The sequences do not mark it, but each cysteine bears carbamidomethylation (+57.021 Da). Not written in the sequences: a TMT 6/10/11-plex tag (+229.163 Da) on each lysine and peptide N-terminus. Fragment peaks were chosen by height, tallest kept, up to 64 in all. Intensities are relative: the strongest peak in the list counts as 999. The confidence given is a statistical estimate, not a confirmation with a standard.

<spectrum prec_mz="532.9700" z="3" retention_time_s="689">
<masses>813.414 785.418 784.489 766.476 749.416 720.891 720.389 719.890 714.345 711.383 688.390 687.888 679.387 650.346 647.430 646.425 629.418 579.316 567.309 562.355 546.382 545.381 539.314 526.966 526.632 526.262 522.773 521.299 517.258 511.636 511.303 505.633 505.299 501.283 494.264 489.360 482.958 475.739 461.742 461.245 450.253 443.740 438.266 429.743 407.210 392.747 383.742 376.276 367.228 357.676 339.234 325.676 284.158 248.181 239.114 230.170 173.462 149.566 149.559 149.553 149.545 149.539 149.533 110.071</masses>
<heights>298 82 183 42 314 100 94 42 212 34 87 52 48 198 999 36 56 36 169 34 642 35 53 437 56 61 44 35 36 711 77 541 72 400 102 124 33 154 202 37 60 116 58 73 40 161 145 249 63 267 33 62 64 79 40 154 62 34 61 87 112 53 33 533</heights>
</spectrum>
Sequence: HAEM(ox)VHTGLK (confident, 99%)
Calculated mass: 1595.8859 Da; Precursor error: +1.4 ppm; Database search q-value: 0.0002; From protein: Adenylyl cyclase-associated protein 1 (CAP1, Q01518); Residues: 72-81; Protein's organism: Homo sapiens; Observed mass: 1595.888 Da; Order not fixed by the main ion series: none
Labelled peaks:
376.276  y1
489.360  y2
546.382  y3
647.430  y4
784.489  y5
392.747  y5++
367.228  b1
438.266  b2
567.309  b3
284.158  b3++
714.345  b4
357.676  b4++
813.414  b5
407.210  b5++
475.739  b6++
526.262  b7++
629.418  y4-H2O
766.476  y5-H2O
383.742  y5-H2O++
650.346  b4-CH4SO
749.416  b5-CH4SO
517.258  b7-H2O++
339.234  a1
539.314  a3
785.418  a5
511.636  precursor-CH4SO+++
526.966  precursor-H2O+++
239.114  int(HT)
110.071  immonium H
230.170  cleaved tag

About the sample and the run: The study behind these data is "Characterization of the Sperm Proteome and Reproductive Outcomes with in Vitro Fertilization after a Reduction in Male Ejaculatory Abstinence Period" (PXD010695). Source species: Homo sapiens. Proteins were proteolysed with trypsin. Acquisition: HCD on Orbitrap Fusion.